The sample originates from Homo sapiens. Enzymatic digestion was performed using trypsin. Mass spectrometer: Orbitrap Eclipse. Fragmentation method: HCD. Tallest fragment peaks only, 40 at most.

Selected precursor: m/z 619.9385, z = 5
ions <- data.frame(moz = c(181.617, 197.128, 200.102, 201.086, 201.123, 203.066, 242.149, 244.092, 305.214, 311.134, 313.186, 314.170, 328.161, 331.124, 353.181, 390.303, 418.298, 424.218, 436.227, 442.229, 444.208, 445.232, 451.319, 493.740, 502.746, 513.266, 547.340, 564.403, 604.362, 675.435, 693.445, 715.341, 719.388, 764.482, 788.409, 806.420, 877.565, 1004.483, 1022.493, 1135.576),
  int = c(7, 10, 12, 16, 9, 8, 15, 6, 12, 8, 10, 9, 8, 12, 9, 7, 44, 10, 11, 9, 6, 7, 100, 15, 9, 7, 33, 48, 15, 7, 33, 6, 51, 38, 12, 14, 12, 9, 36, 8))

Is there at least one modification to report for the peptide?
Yes, the peptide has a TMTpro tag on the N-terminus and a TMTpro tag on K23.

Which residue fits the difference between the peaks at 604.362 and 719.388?
The spacing of 115.026 matches aspartate (D), whose residue mass is 115.027.

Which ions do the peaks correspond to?
200.102 (internal-QA), 201.086 (internal-AE), 201.123 (internal-LS), 203.066 (internal-DS), 242.149 (internal-QI), 244.092 (internal-DQ), 305.214 (whole tag), 313.186 (internal-QIA), 314.170 (internal-IAE), 328.161 (internal-QAQ), 331.124 (internal-SDQ), 390.303 (a_1), 418.298 (b_1), 442.229 (internal-QIAE), 444.208 (internal-LSDQ), 451.319 (y_1), 547.340 (b_2), 564.403 (y_2), 604.362 (b_3), 675.435 (y_3-H2O), 693.445 (y_3), 719.388 (b_4), 764.482 (y_4), 788.409 (b_5-H2O), 806.420 (b_5), 877.565 (y_5), 1004.483 (b_7-H2O), 1022.493 (b_7), 1135.576 (b_8)

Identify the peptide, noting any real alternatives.
1. (tmtpro)-LEGDSTDLSDQIAELQAQIAELK(tmtpro), probability 99%